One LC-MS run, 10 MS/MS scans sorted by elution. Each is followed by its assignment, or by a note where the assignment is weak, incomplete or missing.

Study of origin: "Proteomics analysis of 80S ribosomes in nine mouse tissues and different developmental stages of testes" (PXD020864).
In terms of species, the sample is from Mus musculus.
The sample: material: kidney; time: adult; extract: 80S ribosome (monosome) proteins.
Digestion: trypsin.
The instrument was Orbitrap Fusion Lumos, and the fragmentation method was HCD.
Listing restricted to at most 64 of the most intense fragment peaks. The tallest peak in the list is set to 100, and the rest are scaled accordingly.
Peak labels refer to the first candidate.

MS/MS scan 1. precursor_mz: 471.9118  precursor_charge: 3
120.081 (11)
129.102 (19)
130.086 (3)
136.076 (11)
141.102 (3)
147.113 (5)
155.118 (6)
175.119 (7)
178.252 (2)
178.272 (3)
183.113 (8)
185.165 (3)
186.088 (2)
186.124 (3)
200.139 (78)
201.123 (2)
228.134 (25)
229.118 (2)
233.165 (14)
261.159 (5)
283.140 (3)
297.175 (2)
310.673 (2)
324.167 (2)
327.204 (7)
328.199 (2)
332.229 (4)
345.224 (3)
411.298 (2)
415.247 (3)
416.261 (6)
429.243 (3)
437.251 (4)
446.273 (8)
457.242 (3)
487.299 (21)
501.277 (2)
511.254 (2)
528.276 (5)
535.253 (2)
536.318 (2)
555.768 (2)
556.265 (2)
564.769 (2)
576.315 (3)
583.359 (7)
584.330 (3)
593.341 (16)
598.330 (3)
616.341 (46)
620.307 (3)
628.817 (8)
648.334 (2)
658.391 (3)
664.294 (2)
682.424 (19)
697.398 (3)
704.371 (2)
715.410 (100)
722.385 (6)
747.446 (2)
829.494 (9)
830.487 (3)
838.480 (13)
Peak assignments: nothing assigned
Ranking: not identified

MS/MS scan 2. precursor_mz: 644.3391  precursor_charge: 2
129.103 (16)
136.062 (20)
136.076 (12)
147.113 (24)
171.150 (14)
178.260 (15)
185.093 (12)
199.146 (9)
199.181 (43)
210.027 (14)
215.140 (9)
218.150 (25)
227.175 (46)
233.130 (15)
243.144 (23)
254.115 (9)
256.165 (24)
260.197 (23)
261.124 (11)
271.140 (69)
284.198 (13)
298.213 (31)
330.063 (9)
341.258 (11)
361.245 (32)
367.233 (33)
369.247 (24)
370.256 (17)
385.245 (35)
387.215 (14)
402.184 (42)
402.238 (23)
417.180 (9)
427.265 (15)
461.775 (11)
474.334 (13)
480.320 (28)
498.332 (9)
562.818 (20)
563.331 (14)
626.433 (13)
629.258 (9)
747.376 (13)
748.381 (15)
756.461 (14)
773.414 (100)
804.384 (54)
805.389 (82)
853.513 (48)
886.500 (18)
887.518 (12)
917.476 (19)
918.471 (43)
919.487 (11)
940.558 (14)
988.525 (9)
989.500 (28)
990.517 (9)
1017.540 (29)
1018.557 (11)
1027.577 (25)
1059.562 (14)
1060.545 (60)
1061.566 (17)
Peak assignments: nothing assigned
Ranking: unassigned

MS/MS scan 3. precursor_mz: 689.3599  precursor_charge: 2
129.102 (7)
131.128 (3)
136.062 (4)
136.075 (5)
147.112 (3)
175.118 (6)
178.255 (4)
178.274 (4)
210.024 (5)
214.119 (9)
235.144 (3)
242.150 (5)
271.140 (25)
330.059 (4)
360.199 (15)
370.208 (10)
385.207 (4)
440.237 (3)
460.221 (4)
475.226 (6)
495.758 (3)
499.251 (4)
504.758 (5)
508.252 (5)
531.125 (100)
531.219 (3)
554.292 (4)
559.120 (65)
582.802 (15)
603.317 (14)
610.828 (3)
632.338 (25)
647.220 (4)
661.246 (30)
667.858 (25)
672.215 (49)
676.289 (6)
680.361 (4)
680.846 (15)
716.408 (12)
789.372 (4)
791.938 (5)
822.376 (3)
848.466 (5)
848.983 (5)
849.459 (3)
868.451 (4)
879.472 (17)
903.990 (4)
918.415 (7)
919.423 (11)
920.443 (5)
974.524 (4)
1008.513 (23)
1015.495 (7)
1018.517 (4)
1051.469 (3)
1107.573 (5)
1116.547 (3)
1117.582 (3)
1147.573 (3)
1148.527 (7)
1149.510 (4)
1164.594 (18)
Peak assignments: 175.118 [y1], 360.199 [y3], 475.226 [y4], 603.317 [y5], 716.408 [y6], 879.472 [y7], 440.237 [y7²⁺], 1008.513 [y8], 504.758 [y8²⁺], 1107.573 [y9], 554.292 [y9²⁺], 1164.594 [y10], 582.802 [y10²⁺], 632.338 [y11²⁺], 214.119 [b2], 271.140 [b3], 370.208 [b4], 499.251 [b5], 1018.517 [b9], 495.758 [y8-H2O²⁺], 1147.573 [y10-NH3], 680.846 [precursor-NH3²⁺], 385.207 [internal-VGVE], 136.075 [immonium Y]
Ranking:
1. (+43.01)-AVGVEYIKDGQR (0.85)
2. something else (0.15)
Matched intensity: 37%
Backbone bonds with an ion: 10 of 11

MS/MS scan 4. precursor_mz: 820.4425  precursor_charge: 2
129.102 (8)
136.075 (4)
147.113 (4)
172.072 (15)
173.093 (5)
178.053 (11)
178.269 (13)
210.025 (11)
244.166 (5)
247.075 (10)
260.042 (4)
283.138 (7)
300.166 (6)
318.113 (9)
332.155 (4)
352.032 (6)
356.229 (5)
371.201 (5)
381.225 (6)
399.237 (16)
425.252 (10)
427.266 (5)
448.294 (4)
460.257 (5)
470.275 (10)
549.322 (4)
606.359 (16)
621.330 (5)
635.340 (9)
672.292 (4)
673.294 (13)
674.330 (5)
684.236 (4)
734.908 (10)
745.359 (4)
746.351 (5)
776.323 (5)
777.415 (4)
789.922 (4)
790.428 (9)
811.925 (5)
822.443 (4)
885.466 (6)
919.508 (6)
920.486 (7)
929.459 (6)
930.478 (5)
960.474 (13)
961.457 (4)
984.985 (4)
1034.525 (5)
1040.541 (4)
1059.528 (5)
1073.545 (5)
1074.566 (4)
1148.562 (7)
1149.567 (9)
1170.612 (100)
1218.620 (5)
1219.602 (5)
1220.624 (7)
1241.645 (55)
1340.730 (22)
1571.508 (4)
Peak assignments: 960.474 [y9], 1073.545 [y10], 1170.612 [y11], 1241.645 [y12], 621.330 [y12²⁺], 1340.730 [y13], 734.908 [y14²⁺], 172.072 [b1], 300.166 [b2], 399.237 [b3], 470.275 [b4], 283.138 [b2-NH3], 381.225 [b3-H2O], 549.322 [b5-H2O], 919.508 [b9-H2O], 920.486 [b9-NH3], 460.257 [b9-H2O²⁺], 811.925 [precursor-NH3²⁺]
Ranking:
1. (+43.01)-QKVAPLGAELQESAR (0.40)
2. something else (0.60)

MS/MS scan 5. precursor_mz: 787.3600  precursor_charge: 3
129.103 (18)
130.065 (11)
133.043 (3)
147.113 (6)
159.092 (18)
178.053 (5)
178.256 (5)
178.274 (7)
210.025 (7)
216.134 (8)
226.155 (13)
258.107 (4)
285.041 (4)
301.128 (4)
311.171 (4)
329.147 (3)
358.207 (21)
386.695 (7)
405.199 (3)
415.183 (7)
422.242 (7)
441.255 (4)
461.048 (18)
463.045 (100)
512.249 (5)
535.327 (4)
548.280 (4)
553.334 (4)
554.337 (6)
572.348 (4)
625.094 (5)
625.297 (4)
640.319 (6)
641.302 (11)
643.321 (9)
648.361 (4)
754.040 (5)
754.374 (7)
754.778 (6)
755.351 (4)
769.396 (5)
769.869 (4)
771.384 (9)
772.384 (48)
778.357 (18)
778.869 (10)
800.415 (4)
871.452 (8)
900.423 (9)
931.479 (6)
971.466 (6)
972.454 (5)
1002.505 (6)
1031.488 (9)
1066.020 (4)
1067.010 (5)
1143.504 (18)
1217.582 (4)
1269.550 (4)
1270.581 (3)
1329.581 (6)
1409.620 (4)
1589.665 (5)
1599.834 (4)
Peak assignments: 358.207 [y3], 772.384 [y7], 386.695 [y7²⁺], 871.452 [y8], 1031.488 [y9], 1217.582 [y10], 1589.665 [y14], 301.128 [b2], 643.321 [b5], 771.384 [b6], 900.423 [b7], 971.466 [b8], 1143.504 [b10], 1329.581 [b11], 754.374 [y7-H2O], 755.351 [y7-NH3], 625.297 [b5-H2O], 258.107 [internal-EAG], 329.147 [internal-QEA], 415.183 [internal-PSTE], 133.043 [immonium C(cam)], 159.092 [immonium W]
Ranking:
1. HYQTIQEAGDWC(+57.02)VPSTEPKN (0.99)
Matched intensity: 37%
Backbone bonds with an ion: 10 of 19
Termini: one end was not made by the enzyme

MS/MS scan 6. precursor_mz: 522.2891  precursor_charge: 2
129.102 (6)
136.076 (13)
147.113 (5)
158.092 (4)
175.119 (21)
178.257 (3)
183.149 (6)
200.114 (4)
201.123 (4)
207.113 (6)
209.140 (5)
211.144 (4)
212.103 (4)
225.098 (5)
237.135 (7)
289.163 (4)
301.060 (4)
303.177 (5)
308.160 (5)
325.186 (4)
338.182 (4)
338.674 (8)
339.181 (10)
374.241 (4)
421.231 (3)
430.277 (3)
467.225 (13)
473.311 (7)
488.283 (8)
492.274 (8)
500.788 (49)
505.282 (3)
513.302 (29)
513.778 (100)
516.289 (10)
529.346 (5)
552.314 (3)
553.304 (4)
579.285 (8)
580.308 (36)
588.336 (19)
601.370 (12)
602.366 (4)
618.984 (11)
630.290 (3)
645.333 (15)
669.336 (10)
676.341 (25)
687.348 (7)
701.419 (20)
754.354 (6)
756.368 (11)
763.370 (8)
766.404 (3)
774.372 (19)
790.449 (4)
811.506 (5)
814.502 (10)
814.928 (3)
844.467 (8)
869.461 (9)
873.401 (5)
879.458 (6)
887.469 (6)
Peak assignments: 175.119 [y1], 430.277 [y4], 529.346 [y5], 844.467 [y7], 200.114 [b1], 869.461 [b7], 158.092 [y1-NH3], 513.778 [precursor-NH3²⁺]
Ranking:
1. (+43.01)-RWEVAALR (0.50)
2. something else (0.50)

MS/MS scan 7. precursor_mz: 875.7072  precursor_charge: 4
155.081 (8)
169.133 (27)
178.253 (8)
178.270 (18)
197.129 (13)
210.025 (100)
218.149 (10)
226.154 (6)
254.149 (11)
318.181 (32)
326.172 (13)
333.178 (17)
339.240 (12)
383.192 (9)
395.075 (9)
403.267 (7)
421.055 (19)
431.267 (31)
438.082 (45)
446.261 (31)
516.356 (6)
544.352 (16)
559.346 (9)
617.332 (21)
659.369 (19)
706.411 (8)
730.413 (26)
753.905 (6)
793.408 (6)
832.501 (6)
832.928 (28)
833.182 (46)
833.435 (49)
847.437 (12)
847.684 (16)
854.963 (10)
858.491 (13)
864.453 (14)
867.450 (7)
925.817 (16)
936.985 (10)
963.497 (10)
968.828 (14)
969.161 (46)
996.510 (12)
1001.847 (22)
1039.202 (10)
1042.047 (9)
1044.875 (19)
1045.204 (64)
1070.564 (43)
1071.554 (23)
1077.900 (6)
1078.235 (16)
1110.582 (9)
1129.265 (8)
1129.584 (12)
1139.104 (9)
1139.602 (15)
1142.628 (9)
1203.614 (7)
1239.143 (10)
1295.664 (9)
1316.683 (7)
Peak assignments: 1142.628 [y10], 1316.683 [y12], 936.985 [y18²⁺], 1070.564 [y21²⁺], 1139.104 [y22²⁺], 1203.614 [y23²⁺], 1239.143 [y24²⁺], 1295.664 [y25²⁺], 925.817 [y27³⁺], 968.828 [y28³⁺], 1001.847 [y29³⁺], 1044.875 [y30³⁺], 1077.900 [y31³⁺], 832.928 [y32⁴⁺], 1129.265 [y33³⁺], 833.182 [y32⁴⁺+i], 833.435 [y32⁴⁺+2i], 969.161 [y28³⁺+i], 1045.204 [y30³⁺+i], 1078.235 [y31³⁺+i], 1139.602 [y22²⁺+i]
Ranking:
1. IGPVEVENALAEHPAVAESAVVSSPDKDRGEVVK via the M+1 peak (0.85)
2. something else (0.15)
Matched intensity: 39%
Backbone bonds with an ion: 15 of 33

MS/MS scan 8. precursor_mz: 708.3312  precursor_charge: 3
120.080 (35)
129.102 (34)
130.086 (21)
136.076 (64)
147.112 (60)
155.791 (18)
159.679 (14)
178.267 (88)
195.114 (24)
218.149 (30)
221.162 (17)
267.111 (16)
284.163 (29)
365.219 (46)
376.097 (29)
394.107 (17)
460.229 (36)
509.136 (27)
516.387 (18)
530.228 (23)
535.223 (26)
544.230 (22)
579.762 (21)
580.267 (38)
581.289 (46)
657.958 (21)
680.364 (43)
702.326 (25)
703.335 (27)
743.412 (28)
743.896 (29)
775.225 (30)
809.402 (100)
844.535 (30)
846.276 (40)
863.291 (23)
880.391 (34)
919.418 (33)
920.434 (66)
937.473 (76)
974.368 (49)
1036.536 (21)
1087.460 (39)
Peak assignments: 147.112 [y1], 218.149 [y2], 365.219 [y3], 581.289 [y5], 680.364 [y6], 809.402 [y7], 937.473 [y8], 1036.536 [y9], 743.412 [y13²⁺], 394.107 [b3], 509.136 [b4], 775.225 [b6], 846.276 [b7], 974.368 [b8], 1087.460 [b9], 544.230 [b9²⁺], 129.102 [y1-H2O], 130.086 [y1-NH3], 920.434 [y8-NH3], 460.229 [y8-H2O²⁺], 376.097 [b3-H2O], 535.223 [b9-H2O²⁺], 702.326 [precursor-H2O³⁺], 267.111 [internal-EH], 120.080 [immonium F], 136.076 [immonium Y]
Ranking:
1. C(+39.99)SYDEHAKLVQEVTDFAK (0.70)
2. something else (0.30)

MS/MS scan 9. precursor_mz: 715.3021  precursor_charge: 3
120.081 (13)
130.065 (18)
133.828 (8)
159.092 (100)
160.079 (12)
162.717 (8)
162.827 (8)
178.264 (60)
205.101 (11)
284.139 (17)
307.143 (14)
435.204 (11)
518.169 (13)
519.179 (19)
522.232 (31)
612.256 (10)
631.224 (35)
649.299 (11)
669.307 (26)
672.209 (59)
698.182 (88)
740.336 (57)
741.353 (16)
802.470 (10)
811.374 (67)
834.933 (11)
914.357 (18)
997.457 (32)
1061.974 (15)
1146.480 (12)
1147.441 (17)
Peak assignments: 307.143 [y2], 435.204 [y4], 522.232 [y5], 669.307 [y6], 740.336 [y7], 811.374 [y8], 997.457 [y9], 205.101 [a2], 284.139 [internal-PW], 631.224 [internal-PTDDSD], 120.081 [immonium F], 159.092 [immonium W]
Ranking:
1. MTPTDDSDPWWAAFSGAC(+57.02)K via the M+1 peak (0.90)
Matched intensity: 50%
Backbone bonds with an ion: 7 of 18

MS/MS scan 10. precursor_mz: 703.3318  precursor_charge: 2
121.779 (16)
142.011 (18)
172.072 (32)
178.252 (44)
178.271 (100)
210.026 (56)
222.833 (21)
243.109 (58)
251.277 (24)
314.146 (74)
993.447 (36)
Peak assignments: 993.447 [y8], 172.072 [b2], 243.109 [b3], 314.146 [b4]
Ranking:
1. (+43.01)-GAAAVFNMSYFGK (0.40)
2. something else (0.60)